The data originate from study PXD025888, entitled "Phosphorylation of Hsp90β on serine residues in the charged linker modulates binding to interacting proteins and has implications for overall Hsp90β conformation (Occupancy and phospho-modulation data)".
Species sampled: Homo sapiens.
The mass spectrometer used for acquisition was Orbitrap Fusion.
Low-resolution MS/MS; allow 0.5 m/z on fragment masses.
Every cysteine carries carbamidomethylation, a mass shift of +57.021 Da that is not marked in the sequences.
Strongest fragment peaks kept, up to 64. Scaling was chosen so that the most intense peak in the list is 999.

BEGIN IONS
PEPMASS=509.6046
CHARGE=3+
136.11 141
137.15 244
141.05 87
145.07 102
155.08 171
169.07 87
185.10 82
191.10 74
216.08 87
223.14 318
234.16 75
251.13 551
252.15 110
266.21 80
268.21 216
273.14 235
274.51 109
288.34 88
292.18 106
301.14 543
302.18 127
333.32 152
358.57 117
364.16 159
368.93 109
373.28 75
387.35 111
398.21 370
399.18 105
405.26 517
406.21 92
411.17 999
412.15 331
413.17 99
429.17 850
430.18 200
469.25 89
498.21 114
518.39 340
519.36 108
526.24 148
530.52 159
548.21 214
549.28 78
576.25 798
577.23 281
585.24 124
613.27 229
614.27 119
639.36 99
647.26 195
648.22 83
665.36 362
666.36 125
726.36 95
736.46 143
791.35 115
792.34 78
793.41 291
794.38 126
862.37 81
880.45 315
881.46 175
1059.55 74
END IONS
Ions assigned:
136.11,Imm-Y
155.08,y1
251.13,y2-NH3
268.21,y2
273.14,a2
301.14,b2
333.32,y5^2+
368.93,y6^2+
405.26,y3
406.21,y3 isotope
411.17,b3-H2O
412.15,b3-H2O isotope
429.17,b3
430.18,b3 isotope
518.39,y4
519.36,y4 isotope
548.21,a4
576.25,b4
577.23,b4 isotope
647.26,b5
648.22,b5 isotope
665.36,y5
666.36,y5 isotope
736.46,y6
791.35,b7
793.41,y7
794.38,y7 isotope
862.37,b8
880.45,y8
881.46,y8 isotope
Sequence: HYQFASGAFLHIK(+8.01) (confidence 0.99)
PTMs: a heavy SILAC label on K13
Formula: C67[13C]6H103N17[15N]2O17
Calculated monoisotopic mass: 1525.7921 Da
Error: -0.1 ppm
Share of listed intensity explained: 68%
Protein: Programmed cell death 6-interacting protein (PDCD6IP, Q8WUM4)
Location: 152-164
Taxon: Homo sapiens
Residues the ladder does not order: H1-Y2